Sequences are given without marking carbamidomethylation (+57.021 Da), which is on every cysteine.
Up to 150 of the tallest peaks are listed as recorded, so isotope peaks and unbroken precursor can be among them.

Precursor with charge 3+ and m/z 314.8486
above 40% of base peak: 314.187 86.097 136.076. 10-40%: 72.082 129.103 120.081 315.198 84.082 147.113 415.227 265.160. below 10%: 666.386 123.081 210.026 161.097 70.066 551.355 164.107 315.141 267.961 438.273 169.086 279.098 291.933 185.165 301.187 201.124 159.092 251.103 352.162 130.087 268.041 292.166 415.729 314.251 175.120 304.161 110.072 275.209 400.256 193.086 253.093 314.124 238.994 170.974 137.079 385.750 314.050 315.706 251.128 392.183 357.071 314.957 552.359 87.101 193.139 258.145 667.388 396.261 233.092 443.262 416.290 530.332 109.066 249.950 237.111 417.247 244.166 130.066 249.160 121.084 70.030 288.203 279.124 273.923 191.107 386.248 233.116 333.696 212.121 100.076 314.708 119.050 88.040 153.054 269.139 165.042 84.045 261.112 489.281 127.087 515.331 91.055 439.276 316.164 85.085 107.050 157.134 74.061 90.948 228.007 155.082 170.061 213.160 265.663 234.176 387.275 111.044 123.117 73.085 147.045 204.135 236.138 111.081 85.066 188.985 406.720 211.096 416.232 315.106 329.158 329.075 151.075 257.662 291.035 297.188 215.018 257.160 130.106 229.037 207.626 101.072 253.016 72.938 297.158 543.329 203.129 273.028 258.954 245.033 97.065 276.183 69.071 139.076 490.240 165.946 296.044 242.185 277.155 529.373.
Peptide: LYDIYKK 0.99
Precursor mass error: +1.9 ppm
Explained intensity: 35%
Observed mass: 941.524 Da
Order not shown by the fragments: none
Ions assigned:
mz,ion
147.113,y1
74.061,y1++
275.209,y2
438.273,y3
551.355,y4
276.183,y4++
666.386,y5
333.696,y5++
415.227,y6++
277.155,b2
392.183,b3
129.103,y1-H2O
130.087,y1-NH3
249.160,a2
84.082,immonium K-NH3
86.097,immonium L/I
88.040,immonium D
136.076,immonium Y
85.085,immonium K-NH3 13C
87.101,immonium L/I 13C
130.106,y1-H2O 13C
137.079,immonium Y 13C
415.729,y6++ 13C
416.232,y6++ 13C2
439.276,y3 13C
552.359,y4 13C
667.388,y5 13C

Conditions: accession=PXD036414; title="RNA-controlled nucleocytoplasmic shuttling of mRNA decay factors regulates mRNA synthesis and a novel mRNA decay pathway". Sample organism: Saccharomyces cerevisiae. Sample conditions: treatment: anti-FLAG pull-down (bait Xrn1-FLAG); extract: SDS-PAGE in-gel tryptic digest. The digest was prepared with trypsin. Spectra were acquired by HCD fragmentation; the instrument was Q Exactive.